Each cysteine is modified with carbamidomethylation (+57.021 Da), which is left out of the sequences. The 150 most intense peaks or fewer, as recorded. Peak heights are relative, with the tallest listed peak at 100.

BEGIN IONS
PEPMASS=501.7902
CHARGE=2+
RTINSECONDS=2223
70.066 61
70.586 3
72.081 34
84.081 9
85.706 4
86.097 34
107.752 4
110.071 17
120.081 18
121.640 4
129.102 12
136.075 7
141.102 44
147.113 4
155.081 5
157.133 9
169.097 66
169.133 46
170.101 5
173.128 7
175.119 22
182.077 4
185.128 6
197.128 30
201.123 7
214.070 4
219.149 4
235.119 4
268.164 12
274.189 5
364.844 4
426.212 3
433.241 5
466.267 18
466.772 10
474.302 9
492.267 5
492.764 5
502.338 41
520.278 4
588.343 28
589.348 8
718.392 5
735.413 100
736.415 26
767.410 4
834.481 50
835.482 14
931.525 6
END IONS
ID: APVFNTVVR 0.99
Mods: none | Elemental formula: C46H75N13O12 | Precursor neutral mass: 1001.566 Da | Residues the ladder does not order: T6-V7
Fragment ions: 70.066 (immonium P); 72.081 (immonium V); 120.081 (immonium F); 141.102 (a2); 169.097 (b2); 169.133 (int(PV-CO)); 170.101 (b2 isotope); 173.128 (int(TV-CO)); 175.119 (y1); 197.128 (int(PV)); 201.123 (int(TV)); 268.164 (b3); 274.189 (y2); 466.267 (y8(2+)); 466.772 (y8(2+) isotope); 474.302 (y4); 588.343 (y5); 589.348 (y5 isotope); 718.392 (y6-NH3); 735.413 (y6); 736.415 (y6 isotope); 834.481 (y7); 835.482 (y7 isotope); 931.525 (y8)

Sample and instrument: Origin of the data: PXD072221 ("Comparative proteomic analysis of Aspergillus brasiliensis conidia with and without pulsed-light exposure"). Material from Aspergillus brasiliensis CBS 101740 was analysed. Recorded for this sample: strain: CBS 101740; material: conidia; treatment: untreated control; dose: 0 J/cm2. The digesting enzyme was trypsin. MS used: Q Exactive HF.